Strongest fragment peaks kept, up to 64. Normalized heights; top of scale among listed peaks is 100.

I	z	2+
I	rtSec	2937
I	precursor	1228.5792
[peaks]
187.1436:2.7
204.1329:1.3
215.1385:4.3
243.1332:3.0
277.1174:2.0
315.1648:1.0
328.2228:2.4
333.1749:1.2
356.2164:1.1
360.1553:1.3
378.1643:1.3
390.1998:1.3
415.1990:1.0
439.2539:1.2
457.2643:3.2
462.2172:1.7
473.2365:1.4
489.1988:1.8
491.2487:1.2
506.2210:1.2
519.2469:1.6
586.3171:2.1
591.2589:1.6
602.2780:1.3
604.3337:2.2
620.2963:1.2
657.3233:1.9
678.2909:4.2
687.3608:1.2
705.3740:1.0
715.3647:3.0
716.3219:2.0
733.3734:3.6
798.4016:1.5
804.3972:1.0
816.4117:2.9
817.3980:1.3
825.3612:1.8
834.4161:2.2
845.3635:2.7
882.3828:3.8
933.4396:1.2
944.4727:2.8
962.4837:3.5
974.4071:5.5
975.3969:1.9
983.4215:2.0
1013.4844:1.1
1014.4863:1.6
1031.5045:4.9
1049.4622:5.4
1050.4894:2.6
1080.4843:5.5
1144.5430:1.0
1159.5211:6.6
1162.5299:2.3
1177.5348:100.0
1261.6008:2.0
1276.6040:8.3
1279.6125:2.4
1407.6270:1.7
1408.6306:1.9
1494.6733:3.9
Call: TLLEFETQSMVPPTGFSEEEGK, probability 0.99
Modified residues: none; Calculated mass: 2455.1465 Da; Bonds covered: 19 of 21; Species: Homo sapiens; Stretches of unproven order: T1-L2, G21-K22
Explained peaks:
- 187.1436: a2
- 204.1329: y2
- 215.1385: b2
- 243.1332: LE internal
- 277.1174: EF internal
- 315.1648: y3-H2O
- 328.2228: b3
- 333.1749: y3
- 356.2164: LLE internal
- 360.1553: FET-H2O internal
- 378.1643: FET internal
- 390.1998: LEF internal
- 415.1990: SMVP internal
- 439.2539: b4-H2O
- 457.2643: b4
- 462.2172: y4
- 506.2210: FETQ internal
- 519.2469: LEFE internal
- 586.3171: b5-H2O
- 591.2589: y5
- 604.3337: b5
- 678.2909: y6
- 715.3647: b6-H2O
- 733.3734: b6
- 816.4117: b7-H2O
- 825.3612: y7
- 834.4161: b7
- 882.3828: y8
- 944.4727: b8-H2O
- 962.4837: b8
- 983.4215: y9
- 1031.5045: b9-H2O
- 1080.4843: y10
- 1159.5211: y11-H2O
- 1162.5299: b10-H2O
- 1177.5348: y11
- 1261.6008: b11-H2O
- 1276.6040: y12
- 1279.6125: b11
- 1407.6270: y13
- 1408.6306: y13 isotope
- 1494.6733: y14

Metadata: Species of origin: Homo sapiens. Proteins were cut into peptides with trypsin. Fragmented using HCD.